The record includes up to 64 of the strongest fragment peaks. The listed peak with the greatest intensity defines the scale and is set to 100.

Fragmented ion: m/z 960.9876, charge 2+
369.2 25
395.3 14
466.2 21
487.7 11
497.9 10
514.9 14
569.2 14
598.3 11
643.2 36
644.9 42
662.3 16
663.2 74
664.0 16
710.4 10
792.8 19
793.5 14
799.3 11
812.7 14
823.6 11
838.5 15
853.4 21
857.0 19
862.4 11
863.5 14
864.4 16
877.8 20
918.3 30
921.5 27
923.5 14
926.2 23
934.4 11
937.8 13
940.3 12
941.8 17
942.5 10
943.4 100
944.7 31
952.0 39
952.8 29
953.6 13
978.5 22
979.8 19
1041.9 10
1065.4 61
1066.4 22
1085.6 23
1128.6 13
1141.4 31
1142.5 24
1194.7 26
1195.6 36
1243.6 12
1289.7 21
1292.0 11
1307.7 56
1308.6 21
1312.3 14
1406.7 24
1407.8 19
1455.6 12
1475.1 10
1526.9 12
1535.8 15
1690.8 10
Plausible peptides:
1. QSGIEVIESGGADLVAYGR - 99%
Formula: C82H133N23O30
Theoretical neutral mass: 1919.9589 Da
Mass error: +0.9 ppm
Explained intensity: 40%
Protein match: NADH:flavin oxidoreductase/NADH oxidase N-terminal domain-containing protein (KP509_11G058100, A0A8T2TUW8)
Location: 320-338
Observed mass: 1919.961 Da
Residues whose order the peaks leave open: Q1-S2, G3-I4, I7-E8, L14-V15, A16-R19
Peak assignments: b4-NH3 (369.2), y4 (466.2), b7-NH3 (710.4), y7 (793.5), y17++ (853.4), y8 (864.4), y9 (921.5), b9 (943.4), p-H2O++ (952.0), y10 (978.5), y11 (1065.4), y11 isotope (1066.4), b12 (1128.6), b13 (1243.6), y13 (1307.7), y13 isotope (1308.6), y14 (1406.7), y14 isotope (1407.8), b15 (1455.6), y15 (1535.8)

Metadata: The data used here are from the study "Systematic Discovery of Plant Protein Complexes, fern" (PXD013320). The analysed material came from Ceratopteris richardii. The sample: run type: fraction series; material: frond extract; extract: native extract, size exclusion chromatography. enzyme=trypsin. The data come from Orbitrap Fusion. Fragment tolerance: 0.5 m/z.